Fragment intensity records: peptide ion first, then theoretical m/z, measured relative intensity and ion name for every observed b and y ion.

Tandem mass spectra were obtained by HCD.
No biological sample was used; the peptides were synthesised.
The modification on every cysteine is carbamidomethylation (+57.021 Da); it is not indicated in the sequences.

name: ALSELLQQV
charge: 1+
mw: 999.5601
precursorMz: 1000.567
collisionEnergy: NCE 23
masses: [246.145, 374.203, 401.203, 487.287, 514.287, 600.372, 627.371, 729.414, 755.430, 816.446, 883.488]
heights: [0.11, 0.48, 0.10, 0.28, 0.54, 0.14, 0.73, 0.05, 0.87, 0.13, 1.00]
label: ["y(2)", "y(3)", "b(4)", "y(4)", "b(5)", "y(5)", "b(6)", "y(6)", "b(7)", "y(7)", "b(8)"]

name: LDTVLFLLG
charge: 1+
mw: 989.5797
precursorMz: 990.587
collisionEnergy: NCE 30
masses: [189.123, 229.118, 330.166, 429.234, 542.318, 689.387, 802.471]
heights: [0.14, 0.39, 0.78, 1.00, 0.51, 0.57, 0.20]
label: ["y(2)", "b(2)", "b(3)", "b(4)", "b(5)", "b(6)", "b(7)"]

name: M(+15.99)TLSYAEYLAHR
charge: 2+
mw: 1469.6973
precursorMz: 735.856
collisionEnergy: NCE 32
masses: [175.119, 249.090, 312.178, 362.174, 383.215, 430.225, 449.206, 496.299, 511.756, 555.272, 611.814, 659.362, 662.338, 788.405, 859.442, 1022.505, 1109.537, 1222.621, 1323.669]
heights: [0.16, 0.63, 0.12, 0.21, 0.19, 0.01, 0.06, 0.12, 0.04, 0.05, 0.05, 0.26, 0.02, 0.31, 0.61, 0.49, 1.00, 0.36, 0.06]
label: ["y(1)", "b(2)", "y(2)", "b(3)", "y(3)", "y(7)²⁺", "b(4)", "y(4)", "y(8)²⁺", "y(9)²⁺", "y(10)²⁺", "y(5)", "y(11)²⁺", "y(6)", "y(7)", "y(8)", "y(9)", "y(10)", "y(11)"]

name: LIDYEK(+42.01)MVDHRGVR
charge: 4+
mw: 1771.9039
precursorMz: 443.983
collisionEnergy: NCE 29
masses: [175.119, 227.175, 312.688, 331.209, 342.202, 370.202, 380.542, 419.736, 477.910, 485.256, 516.253, 570.309, 624.369, 634.308, 634.830, 716.362, 721.858, 773.875]
heights: [0.11, 0.10, 1.00, 0.03, 0.11, 0.15, 0.02, 0.28, 0.07, 0.76, 0.11, 0.59, 0.15, 0.03, 0.64, 0.20, 0.09, 0.26]
label: ["y(1)", "b(2)", "y(5)²⁺", "y(3)", "b(3)", "y(6)²⁺", "y(9)³⁺", "y(7)²⁺", "y(11)³⁺", "y(8)²⁺", "y(12)³⁺", "y(9)²⁺", "y(5)", "b(5)", "y(10)²⁺", "y(11)²⁺", "b(11)²⁺", "y(12)²⁺"]

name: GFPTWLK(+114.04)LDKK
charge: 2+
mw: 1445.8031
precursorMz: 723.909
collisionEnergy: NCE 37
masses: [147.113, 205.097, 275.208, 302.150, 390.235, 429.774, 503.319, 522.814, 573.338, 621.864, 695.398, 745.457, 858.541, 1044.620, 1145.668, 1242.720]
heights: [0.41, 0.16, 0.75, 0.05, 0.25, 0.05, 0.45, 0.12, 0.26, 0.56, 0.03, 0.92, 0.82, 1.00, 0.71, 0.43]
label: ["y(1)", "b(2)", "y(2)", "b(3)", "y(3)", "y(6)²⁺", "y(4)", "y(7)²⁺", "y(8)²⁺", "y(9)²⁺", "y(10)²⁺", "y(5)", "y(6)", "y(7)", "y(8)", "y(9)"]

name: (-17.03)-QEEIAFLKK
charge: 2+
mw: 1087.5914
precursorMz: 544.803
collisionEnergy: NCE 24
masses: [147.113, 241.082, 275.208, 360.244, 370.124, 388.292, 424.766, 483.209, 489.287, 535.360, 554.246, 606.397, 701.314, 719.481, 814.398, 848.524]
heights: [0.29, 0.21, 0.23, 0.14, 0.44, 0.27, 0.22, 0.37, 0.01, 0.47, 0.51, 1.00, 0.17, 0.19, 0.05, 0.04]
label: ["y(1)", "b(2)", "y(2)", "y(6)²⁺", "b(3)", "y(3)", "y(7)²⁺", "b(4)", "y(8)²⁺", "y(4)", "b(5)", "y(5)", "b(6)", "y(6)", "b(7)", "y(7)"]

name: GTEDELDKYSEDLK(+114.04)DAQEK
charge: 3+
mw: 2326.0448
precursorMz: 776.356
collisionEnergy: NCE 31
masses: [147.113, 159.076, 276.155, 288.119, 403.146, 404.214, 416.712, 473.254, 475.251, 530.767, 532.189, 569.749, 590.278, 595.288, 638.804, 645.273, 691.783, 720.336, 760.300, 784.384, 832.416, 841.897, 869.394, 888.395, 898.439, 926.908, 945.500, 962.426, 962.960, 1020.474, 1051.458, 1060.527, 1084.995, 1138.490, 1189.570, 1267.532, 1276.602, 1382.559, 1439.665, 1495.643, 1567.760]
heights: [0.22, 0.50, 0.28, 0.07, 0.17, 0.14, 0.22, 0.35, 0.58, 0.09, 0.13, 0.02, 1.00, 0.04, 0.08, 0.08, 0.08, 0.09, 0.08, 0.30, 0.74, 0.42, 0.03, 0.06, 0.40, 0.03, 0.33, 0.07, 0.30, 0.67, 0.14, 0.27, 0.39, 0.06, 0.10, 0.04, 0.24, 0.15, 0.15, 0.04, 0.02]
label: ["y(1)", "b(2)", "y(2)", "b(3)", "b(4)", "y(3)", "y(6)²⁺", "y(7)²⁺", "y(4)", "y(8)²⁺", "b(5)", "b(10)²⁺", "y(5)", "y(9)²⁺", "y(10)²⁺", "b(6)", "b(12)²⁺", "y(11)²⁺", "b(7)", "y(12)²⁺", "y(6)", "y(13)²⁺", "b(14)²⁺", "b(8)", "y(14)²⁺", "b(15)²⁺", "y(7)", "b(16)²⁺", "y(15)²⁺", "y(16)²⁺", "b(9)", "y(8)", "y(17)²⁺", "b(10)", "y(9)", "b(11)", "y(10)", "b(12)", "y(11)", "b(13)", "y(12)"]

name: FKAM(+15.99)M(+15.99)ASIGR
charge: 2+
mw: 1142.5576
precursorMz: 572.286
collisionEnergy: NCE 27
masses: [175.119, 232.140, 276.171, 347.208, 432.257, 434.704, 494.243, 498.752, 503.294, 650.329, 797.364, 868.402]
heights: [0.10, 0.10, 0.65, 0.15, 0.10, 0.10, 0.05, 0.50, 0.15, 0.15, 0.20, 1.00]
label: ["y(1)", "y(2)", "b(2)", "b(3)", "y(4)", "y(8)²⁺", "b(4)", "y(9)²⁺", "y(5)", "y(6)", "y(7)", "y(8)"]

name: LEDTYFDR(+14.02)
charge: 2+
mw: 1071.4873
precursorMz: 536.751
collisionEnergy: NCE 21
masses: [189.135, 243.134, 304.162, 358.161, 415.688, 451.230, 459.209, 480.209, 614.293, 622.272, 715.341, 830.368, 884.367, 959.411]
heights: [0.03, 0.59, 0.04, 0.12, 0.01, 0.19, 0.08, 0.03, 0.19, 0.05, 0.16, 1.00, 0.01, 0.17]
label: ["y(1)", "b(2)", "y(2)", "b(3)", "y(6)²⁺", "y(3)", "b(4)", "y(7)²⁺", "y(4)", "b(5)", "y(5)", "y(6)", "b(7)", "y(7)"]

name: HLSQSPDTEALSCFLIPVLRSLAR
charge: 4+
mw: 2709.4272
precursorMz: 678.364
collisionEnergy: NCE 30
masses: [175.119, 251.150, 433.704, 456.293, 466.241, 482.287, 498.225, 512.835, 533.744, 553.273, 569.377, 590.286, 633.802, 642.911, 722.927, 765.353, 766.443, 822.985, 858.503, 866.400, 911.578, 923.024, 973.548, 995.443, 1031.062, 1066.480, 1179.564]
heights: [0.03, 0.05, 0.08, 0.12, 0.04, 0.04, 0.07, 0.14, 0.11, 0.15, 0.21, 0.03, 0.02, 0.39, 0.46, 0.10, 1.00, 0.34, 0.30, 0.06, 0.03, 0.06, 0.04, 0.11, 0.02, 0.26, 0.04]
label: ["y(1)", "b(2)", "b(8)²⁺", "y(8)²⁺", "b(4)", "y(12)³⁺", "b(9)²⁺", "y(9)²⁺", "b(10)²⁺", "b(5)", "y(10)²⁺", "b(11)²⁺", "b(12)²⁺", "y(11)²⁺", "y(12)²⁺", "b(7)", "y(13)²⁺", "y(14)²⁺", "y(15)²⁺", "b(8)", "y(8)", "y(16)²⁺", "y(17)²⁺", "b(9)", "y(18)²⁺", "b(10)", "b(11)"]

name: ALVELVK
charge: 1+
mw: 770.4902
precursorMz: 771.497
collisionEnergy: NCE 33
masses: [147.113, 185.128, 246.181, 284.197, 359.265, 413.239, 488.308, 526.324, 587.376, 625.392, 700.460]
heights: [0.18, 0.33, 0.20, 0.44, 0.28, 1.00, 0.25, 0.47, 0.12, 0.08, 0.01]
label: ["y(1)", "b(2)", "y(2)", "b(3)", "y(3)", "b(4)", "y(4)", "b(5)", "y(5)", "b(6)", "y(6)"]

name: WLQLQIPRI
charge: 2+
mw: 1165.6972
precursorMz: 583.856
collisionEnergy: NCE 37
masses: [132.102, 288.203, 300.171, 385.256, 428.229, 498.340, 626.398, 739.482, 867.541, 980.625, 1035.610]
heights: [0.02, 0.03, 0.16, 0.39, 0.08, 0.19, 0.44, 0.55, 1.00, 0.38, 0.03]
label: ["y(1)", "y(2)", "b(2)", "y(3)", "b(3)", "y(4)", "y(5)", "y(6)", "y(7)", "y(8)", "b(8)"]

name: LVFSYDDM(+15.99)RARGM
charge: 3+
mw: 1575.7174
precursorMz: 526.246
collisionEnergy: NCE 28
masses: [213.160, 369.181, 426.694, 565.740, 609.255, 682.790, 732.324]
heights: [0.12, 0.06, 0.02, 0.05, 0.16, 1.00, 0.08]
label: ["b(2)", "y(6)²⁺", "y(7)²⁺", "y(9)²⁺", "y(10)²⁺", "y(11)²⁺", "y(12)²⁺"]

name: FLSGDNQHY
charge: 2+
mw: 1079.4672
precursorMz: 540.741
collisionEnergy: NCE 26
masses: [182.081, 261.160, 319.140, 348.192, 410.665, 467.207, 561.242, 676.269, 733.290, 820.322, 933.406]
heights: [0.03, 0.24, 0.05, 0.03, 0.04, 0.04, 0.03, 0.03, 0.12, 1.00, 0.07]
label: ["y(1)", "b(2)", "y(2)", "b(3)", "y(7)²⁺", "y(8)²⁺", "y(4)", "y(5)", "y(6)", "y(7)", "y(8)"]